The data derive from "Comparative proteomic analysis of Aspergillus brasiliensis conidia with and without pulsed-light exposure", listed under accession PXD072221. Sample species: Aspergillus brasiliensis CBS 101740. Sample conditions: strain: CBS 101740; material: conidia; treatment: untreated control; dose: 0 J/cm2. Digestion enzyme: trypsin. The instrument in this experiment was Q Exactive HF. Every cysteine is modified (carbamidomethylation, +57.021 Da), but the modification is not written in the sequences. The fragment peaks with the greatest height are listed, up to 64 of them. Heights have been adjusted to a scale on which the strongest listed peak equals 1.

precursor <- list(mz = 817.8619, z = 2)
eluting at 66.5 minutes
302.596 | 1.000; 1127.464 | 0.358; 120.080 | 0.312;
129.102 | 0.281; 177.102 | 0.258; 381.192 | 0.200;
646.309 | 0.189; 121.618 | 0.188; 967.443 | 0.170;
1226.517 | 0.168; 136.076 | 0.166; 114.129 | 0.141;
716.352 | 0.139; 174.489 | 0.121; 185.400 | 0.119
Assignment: GFGFVCFSSPDEASK 0.90
Formula: C73H103N17O24S
Bond coverage: 4 of 14
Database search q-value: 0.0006
From protein: Polyadenylate-binding protein (ASPBRDRAFT_119992, A0A1L9UU64)
Identified fragments: 646.309 y6+, 967.443 y9+ +FSS, 1127.464 y10+ +C, 1226.517 y11+ +V, 129.102 y1-H2O+, 177.102 a2+, 120.080 imm(F)